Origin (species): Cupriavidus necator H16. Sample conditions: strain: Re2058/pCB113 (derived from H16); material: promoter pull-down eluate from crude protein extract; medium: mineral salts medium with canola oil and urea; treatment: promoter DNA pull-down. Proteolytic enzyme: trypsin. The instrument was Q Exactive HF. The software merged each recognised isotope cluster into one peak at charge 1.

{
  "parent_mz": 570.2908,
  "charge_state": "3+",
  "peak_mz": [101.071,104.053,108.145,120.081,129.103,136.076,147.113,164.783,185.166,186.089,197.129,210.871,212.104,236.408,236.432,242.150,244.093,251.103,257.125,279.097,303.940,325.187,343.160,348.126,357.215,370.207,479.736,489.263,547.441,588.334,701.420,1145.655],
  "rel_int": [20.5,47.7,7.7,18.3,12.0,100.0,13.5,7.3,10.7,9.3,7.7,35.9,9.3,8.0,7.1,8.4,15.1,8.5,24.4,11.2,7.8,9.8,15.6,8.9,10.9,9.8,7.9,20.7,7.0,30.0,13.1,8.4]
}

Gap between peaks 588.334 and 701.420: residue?
Gap of 113.086 observed, consistent with residue mass 113.084 for leucine or isoleucine (L/I).

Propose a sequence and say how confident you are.
QGAIQTMDYLVDQVK [very strong, 99%]

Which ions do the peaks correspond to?
a_1 at 101.07, imm M at 104.05, y_1-H2O at 129.10, imm Y at 136.08, y_1 at 147.11, b_2 at 186.09, internal IQ at 242.15, internal DQ at 244.09, internal DY-CO at 251.10, b_3 at 257.13, internal DY at 279.10, internal VDQ at 343.16, internal TMD at 348.13, y_3-NH3 at 357.22, b_4 at 370.21, y_4 at 489.26, y_5 at 588.33, y_6 at 701.42

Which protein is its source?
Thiol:disulfide interchange protein (H16_A0161, Q0KFA8), residues 193 to 207.